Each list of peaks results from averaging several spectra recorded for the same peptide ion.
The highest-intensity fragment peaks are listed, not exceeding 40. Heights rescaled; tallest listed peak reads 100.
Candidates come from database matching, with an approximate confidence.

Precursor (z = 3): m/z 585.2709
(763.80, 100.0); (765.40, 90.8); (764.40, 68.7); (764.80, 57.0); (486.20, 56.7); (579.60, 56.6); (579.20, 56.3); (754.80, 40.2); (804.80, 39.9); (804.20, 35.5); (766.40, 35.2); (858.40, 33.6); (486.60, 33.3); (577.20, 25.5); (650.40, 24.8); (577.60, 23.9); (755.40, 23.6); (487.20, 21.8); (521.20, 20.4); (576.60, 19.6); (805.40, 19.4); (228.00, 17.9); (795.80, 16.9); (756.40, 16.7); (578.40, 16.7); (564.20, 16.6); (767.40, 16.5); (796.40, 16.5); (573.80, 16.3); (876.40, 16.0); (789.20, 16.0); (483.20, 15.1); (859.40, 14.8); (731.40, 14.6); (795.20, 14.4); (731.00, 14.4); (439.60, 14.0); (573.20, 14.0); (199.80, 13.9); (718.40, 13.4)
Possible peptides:
  NITEEMASLDENIM[Oxidation]K - 99%
Modifications: oxidation on M14; Share of listed intensity explained: 45%
Marked peaks:
(763.80, 100.0) = y13++; (765.40, 90.8) = y6; (764.40, 68.7) = none; (764.80, 57.0) = none; (486.20, 56.7) = b9-H2O++; (579.60, 56.6) = precursor-H2O+++; (579.20, 56.3) = none; (754.80, 40.2) = none; (804.80, 39.9) = b14++; (804.20, 35.5) = none; (766.40, 35.2) = y6 13C; (858.40, 33.6) = none; (486.60, 33.3) = none; (577.20, 25.5) = none; (650.40, 24.8) = y5; (577.60, 23.9) = none; (755.40, 23.6) = none; (487.20, 21.8) = none; (521.20, 20.4) = y4; (576.60, 19.6) = none; (805.40, 19.4) = none; (228.00, 17.9) = b2; (795.80, 16.9) = none; (756.40, 16.7) = none; (578.40, 16.7) = none; (564.20, 16.6) = none; (767.40, 16.5) = none; (796.40, 16.5) = none; (573.80, 16.3) = none; (876.40, 16.0) = b8; (789.20, 16.0) = b7; (483.20, 15.1) = y8++; (859.40, 14.8) = none; (731.40, 14.6) = none; (795.20, 14.4) = none; (731.00, 14.4) = b13++; (439.60, 14.0) = y7++; (573.20, 14.0) = none; (199.80, 13.9) = none; (718.40, 13.4) = b6

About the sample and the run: The sample was prepared from Danio rerio. Fragmentation by CID. Expect fragment mass errors of up to 0.5 m/z.